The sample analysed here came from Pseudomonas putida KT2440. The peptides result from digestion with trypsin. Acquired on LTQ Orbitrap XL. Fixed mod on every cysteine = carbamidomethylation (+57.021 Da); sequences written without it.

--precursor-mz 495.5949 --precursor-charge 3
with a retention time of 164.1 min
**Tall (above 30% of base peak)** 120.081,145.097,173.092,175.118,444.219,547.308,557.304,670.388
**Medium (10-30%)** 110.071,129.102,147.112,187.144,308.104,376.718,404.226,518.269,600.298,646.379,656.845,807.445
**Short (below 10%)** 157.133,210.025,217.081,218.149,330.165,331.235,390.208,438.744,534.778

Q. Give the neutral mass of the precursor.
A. Applying (m/z − 1.00728) × 3 yields 1483.763 Da.

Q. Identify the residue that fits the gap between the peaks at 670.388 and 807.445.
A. A residue mass of 137.059, that of histidine (H), matches the observed gap of 137.057.

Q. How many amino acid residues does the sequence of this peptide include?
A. Its length is 13 residues.

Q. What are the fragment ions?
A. {"175.118": "y1+ +R", "444.219": "y4+ +PGD", "557.304": "y5+ +L", "670.388": "y6+ +L", "807.445": "y7+ +H", "404.226": "y7++", "534.778": "y9++ +NF", "600.298": "y10++ +M", "656.845": "y11++ +I", "173.092": "b2+ +TA", "145.097": "a2+", "110.071": "imm(H)", "120.081": "imm(F)"}

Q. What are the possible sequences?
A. TAIMNFHLLPGDR
Assignment confidence: confident, 99%

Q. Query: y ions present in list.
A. y1, y4, y5, y6, y7, y9, y10 and y11.

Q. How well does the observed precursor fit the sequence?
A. m/z (calc) = 495.5941; error = +1.5 ppm.

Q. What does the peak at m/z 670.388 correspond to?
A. m/z 670.388 is identified as y6+, representing the last 6 residues (LLPGDR), charge 1+.